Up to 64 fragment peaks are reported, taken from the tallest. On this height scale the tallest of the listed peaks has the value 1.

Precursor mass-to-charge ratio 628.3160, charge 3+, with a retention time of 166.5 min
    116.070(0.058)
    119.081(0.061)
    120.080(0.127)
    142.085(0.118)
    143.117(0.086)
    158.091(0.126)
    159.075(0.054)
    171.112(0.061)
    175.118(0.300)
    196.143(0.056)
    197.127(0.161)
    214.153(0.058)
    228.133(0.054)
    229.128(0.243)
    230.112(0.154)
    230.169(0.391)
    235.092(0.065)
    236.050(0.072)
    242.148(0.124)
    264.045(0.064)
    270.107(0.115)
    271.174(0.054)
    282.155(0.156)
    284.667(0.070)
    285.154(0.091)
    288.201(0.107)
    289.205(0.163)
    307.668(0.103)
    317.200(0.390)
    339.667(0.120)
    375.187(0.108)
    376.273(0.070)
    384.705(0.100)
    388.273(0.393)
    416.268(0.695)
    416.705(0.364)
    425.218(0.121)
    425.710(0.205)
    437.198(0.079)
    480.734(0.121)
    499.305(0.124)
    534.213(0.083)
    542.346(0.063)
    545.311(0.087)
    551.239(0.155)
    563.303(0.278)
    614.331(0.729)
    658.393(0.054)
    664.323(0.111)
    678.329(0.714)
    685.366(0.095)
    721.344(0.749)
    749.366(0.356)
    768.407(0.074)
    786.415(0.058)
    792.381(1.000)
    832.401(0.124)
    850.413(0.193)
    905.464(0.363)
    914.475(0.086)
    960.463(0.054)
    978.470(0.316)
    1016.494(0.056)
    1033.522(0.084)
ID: [TMT6plex]-SVM[Oxidation]DATQIAGLNC[Methylthio]LR
Assignment confidence: 0.99
Modified residues: a TMT 6/10/11-plex tag on the N-terminus, oxidation on M3 and methylthio (MMTS) blocking on C13
Elemental formula: C74[13C]4H136N21[15N]O25S3
Calculated monoisotopic mass: 1881.9314 Da
Error: -2.8 ppm
Share of listed intensity explained: 76%
Bonds covered: 14 of 14
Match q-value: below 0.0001
Stretches of unproven order: none
Explained peaks:
175.118: y1
288.201: y2
437.198: y3
551.239: y4
664.323: y5
721.344: y6
792.381: y7
905.464: y8
1033.522: y9
317.200: b1
416.268: b2
563.303: b3
678.329: b4
749.366: b5
850.413: b6
978.470: b7
158.091: y1-NH3
271.174: y2-NH3
534.213: y4-NH3
1016.494: y9-NH3
499.305: b3-CH4SO
614.331: b4-CH4SO
685.366: b5-CH4SO
786.415: b6-CH4SO
832.401: b6-H2O
914.475: b7-CH4SO
960.463: b7-H2O
289.205: a1
388.273: a2
143.117: GL-CO internal
171.112: GL internal
214.153: QI-CO internal
228.133: LN internal
230.112: TQ internal
236.050: NC[Methylthio]-CO internal
242.148: QI internal
264.045: NC[Methylthio] internal
285.154: GLN internal
230.169: intact tag

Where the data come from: The study's record names Mus musculus and Rattus norvegicus. Proteins were cut into peptides with trypsin. Spectra were acquired on Q Exactive HF.